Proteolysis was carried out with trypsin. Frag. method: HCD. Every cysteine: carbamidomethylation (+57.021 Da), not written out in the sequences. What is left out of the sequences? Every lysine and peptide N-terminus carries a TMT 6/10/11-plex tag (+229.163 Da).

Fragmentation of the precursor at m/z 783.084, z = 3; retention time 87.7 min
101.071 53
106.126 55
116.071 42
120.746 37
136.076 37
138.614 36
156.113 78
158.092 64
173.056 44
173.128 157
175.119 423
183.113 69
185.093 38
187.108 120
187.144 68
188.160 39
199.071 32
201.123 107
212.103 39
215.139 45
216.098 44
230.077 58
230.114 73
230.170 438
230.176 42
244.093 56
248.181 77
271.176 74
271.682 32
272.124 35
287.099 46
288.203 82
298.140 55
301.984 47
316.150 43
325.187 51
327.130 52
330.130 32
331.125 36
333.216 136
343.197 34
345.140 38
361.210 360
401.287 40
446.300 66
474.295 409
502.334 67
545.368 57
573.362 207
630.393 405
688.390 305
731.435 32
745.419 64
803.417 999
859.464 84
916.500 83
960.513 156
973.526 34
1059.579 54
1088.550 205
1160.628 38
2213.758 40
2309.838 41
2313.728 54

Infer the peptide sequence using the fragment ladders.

Taking the precursor at m/z 783.084 with its charge of 3+, we get a neutral mass of 2346.230 Da.

y ions, from the C-terminus, starting at water plus a proton (19.018):
y1 175.119: +156.101 = R
y2 288.203: +113.084 = L/I
y3 401.287: +113.084 = L/I
y4 502.334: +101.047 = T
y ion 630.393: +128.059 = a gap that fits Q, or A + G (order open)
y ion 745.419: +115.026 = D
y ion 859.464: +114.045 = N
y ion 960.513: +101.049 = T
y ion 1059.579: +99.066 = V
y ion 1160.628: +101.049 = T
Between the last y ion and the whole peptide (MH+): 1186.61 = an unassigned stretch

Here is the b series, read from the N-terminus and starting from a proton (1.007):
b1 361.210: +360.203 = M with the terminal +229.16
b2 474.295: +113.085 = L/I
b3 573.362: +99.067 = V
b4 688.390: +115.028 = D
b5 803.417: +115.027 = D
b6 916.500: +113.083 = L/I
b7 973.526: +57.026 = G
b8 1088.550: +115.024 = D

Joining the ladders at b 1088.550 and y 1160.628: 99.07 = V

These singly charged ions give only part of the sequence: MLVDDLGDVTVTND<gap 128.059>TLLR. I and L are not distinguished.

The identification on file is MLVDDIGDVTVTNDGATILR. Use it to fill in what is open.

GA weighs 128.059, for the gap of 128.059.
The peptide's calculated mass is 2346.230 Da.

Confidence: 0.99
Identified fragments:
y1-NH3 158.092
internal-GD 173.056
internal-VT-CO 173.128
y1 175.119
internal-VT-H2O 183.113
internal-TI-CO 187.144
internal-VT 201.123
internal-GAT-H2O 212.103
internal-TI 215.139
internal-TN 216.098
internal-ND 230.077
internal-GAT 230.114
tag ion 230.170
internal-DGA 244.093
y2-NH3 271.176
internal-GDV 272.124
internal-NDG 287.099
y2 288.203
internal-DVT-H2O 298.140
internal-DVT 316.150
internal-VDD 330.130
internal-TND 331.125
a1 333.216
internal-GATI 343.197
internal-DGAT 345.140
b1 361.210
y3 401.287
a2 446.300
b2 474.295
y4 502.334
a3 545.368
b3 573.362
y6 630.393
b4 688.390
y7 745.419
b5 803.417
y8 859.464
b6 916.500
y9 960.513
b7 973.526
y10 1059.579
b8 1088.550
y11 1160.628